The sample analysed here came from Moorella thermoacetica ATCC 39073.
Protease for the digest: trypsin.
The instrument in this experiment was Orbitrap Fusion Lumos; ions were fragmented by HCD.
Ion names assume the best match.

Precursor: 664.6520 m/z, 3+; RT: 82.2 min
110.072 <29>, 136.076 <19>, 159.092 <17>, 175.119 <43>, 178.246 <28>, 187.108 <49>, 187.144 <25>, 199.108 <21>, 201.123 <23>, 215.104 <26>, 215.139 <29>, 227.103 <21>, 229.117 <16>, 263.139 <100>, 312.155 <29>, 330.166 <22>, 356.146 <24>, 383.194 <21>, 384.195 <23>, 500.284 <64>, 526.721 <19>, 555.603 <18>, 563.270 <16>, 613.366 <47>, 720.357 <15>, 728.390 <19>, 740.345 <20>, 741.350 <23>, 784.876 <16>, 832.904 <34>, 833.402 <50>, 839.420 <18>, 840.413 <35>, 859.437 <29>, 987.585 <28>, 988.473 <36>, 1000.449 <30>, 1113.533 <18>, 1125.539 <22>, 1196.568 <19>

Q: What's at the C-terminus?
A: Arginine [R].

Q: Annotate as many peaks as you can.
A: 175.119 y1+, 500.284 y4+, 613.366 y5+, 728.390 y6+, 859.437 y7+, 988.473 y8+, 1125.539 y9+, 563.270 y9++, 1196.568 y10+, 832.904 y14++, 555.603 y14+++, 227.103 b2+, 199.108 a2+, 356.146 internal PEE, 110.072 imm(H), 833.402 y14++ iso1

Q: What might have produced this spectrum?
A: EPTPEEIAHEMDIPVER
Chance of being right: 99%
Other possibilities: n/a